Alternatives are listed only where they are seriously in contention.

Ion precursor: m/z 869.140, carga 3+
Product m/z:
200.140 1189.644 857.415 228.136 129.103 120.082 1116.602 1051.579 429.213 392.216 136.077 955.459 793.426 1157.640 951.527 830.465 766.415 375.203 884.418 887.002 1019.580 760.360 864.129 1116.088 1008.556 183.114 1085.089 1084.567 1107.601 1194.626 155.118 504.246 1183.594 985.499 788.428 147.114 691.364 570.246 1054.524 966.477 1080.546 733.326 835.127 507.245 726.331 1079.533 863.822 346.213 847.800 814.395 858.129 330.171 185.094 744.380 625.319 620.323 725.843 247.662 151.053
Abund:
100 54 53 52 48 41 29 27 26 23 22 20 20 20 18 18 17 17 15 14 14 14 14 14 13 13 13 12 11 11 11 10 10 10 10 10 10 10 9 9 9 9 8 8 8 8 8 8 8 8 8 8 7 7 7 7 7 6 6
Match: NIFESLELKPVKQLM[Oxidation]QALDSGTK
Posterior probability: 0.99
Mods: oxidation on M15
Calculated monoisotopic mass: 2604.3833 Da
Matched intensity: 55%
Cleavages seen: 13 of 22
Source protein: Thiosulfate reductase / polysulfide reductase chain A (SAMN02745219_00144, A0A1M6AHT1)
Neutral mass: 2604.398 Da
Residues the ladder does not order: N1-I2, S5-L6, P10-Q13, L14-Q16, S20-T22
Peak annotations:
mz,ion
200.140,a2
1189.644,y21^2+
228.136,b2
129.103,y1-18
120.082,immonium F
1051.579,y19^2+
392.216,y4
793.426,y21^3+
1157.640,y21-64^2+
951.527,y17^2+
830.465,y15^2+
766.415,y14^2+
375.203,b3
887.002,y16^2+
1019.580,y19-64^2+
1107.601,b19^2+
504.246,b4
147.114,y1
691.364,y7
1080.546,y10 13C
507.245,y5
1079.533,y10
620.323,y6

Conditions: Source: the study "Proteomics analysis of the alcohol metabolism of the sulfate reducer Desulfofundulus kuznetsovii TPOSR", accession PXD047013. organism=Desulfofundulus sp. TPOSR. Sample details: strain: TPOSR (DSM 110707); genome: GCF_011393055.1; material: cells; treatment: lactate (20 mM) as electron donor; time: mid-exponential phase. Digest: trypsin. Fragmentation was carried out by HCD, with Orbitrap Exploris 480 as the instrument.